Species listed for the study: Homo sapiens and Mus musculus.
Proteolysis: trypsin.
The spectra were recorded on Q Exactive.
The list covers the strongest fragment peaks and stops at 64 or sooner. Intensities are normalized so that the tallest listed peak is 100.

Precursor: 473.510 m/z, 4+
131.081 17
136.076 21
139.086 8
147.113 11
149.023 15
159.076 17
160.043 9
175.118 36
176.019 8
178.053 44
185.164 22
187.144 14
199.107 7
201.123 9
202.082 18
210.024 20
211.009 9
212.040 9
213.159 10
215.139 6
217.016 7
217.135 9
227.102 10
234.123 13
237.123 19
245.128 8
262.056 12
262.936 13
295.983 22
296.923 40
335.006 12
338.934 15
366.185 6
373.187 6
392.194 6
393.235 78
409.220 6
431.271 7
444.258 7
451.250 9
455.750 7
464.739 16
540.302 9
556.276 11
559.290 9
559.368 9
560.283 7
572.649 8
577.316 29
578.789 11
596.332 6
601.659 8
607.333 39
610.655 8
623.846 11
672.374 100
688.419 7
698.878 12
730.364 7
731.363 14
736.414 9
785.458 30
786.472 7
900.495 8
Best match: ASNFKPFAKDPEKQKR
Confidence in the match: near certain
Runners-up: none close
Molecular formula: C85H135N25O24
Matched intensity: 41%
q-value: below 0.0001
From protein: G patch domain-containing protein 1 (GPATCH1, Q9BRR8)
Position in protein: 500-515
Taxon: Homo sapiens
Measured neutral mass: 1890.011 Da
Annotated peaks: 672.374 = y11^2, 393.235 = y6^2, 607.333 = y15^3, 175.118 = y1, 785.458 = y6, 131.081 = a2, 159.076 = b2, 623.846 = y10^2, 559.290 = int. PFAKD, 559.368 = y4, 540.302 = y13^3, 736.414 = y12^2, 245.128 = a3, 900.495 = y7, 455.750 = y15^4, 444.258 = int. KPFA, 431.271 = y3, 688.419 = y5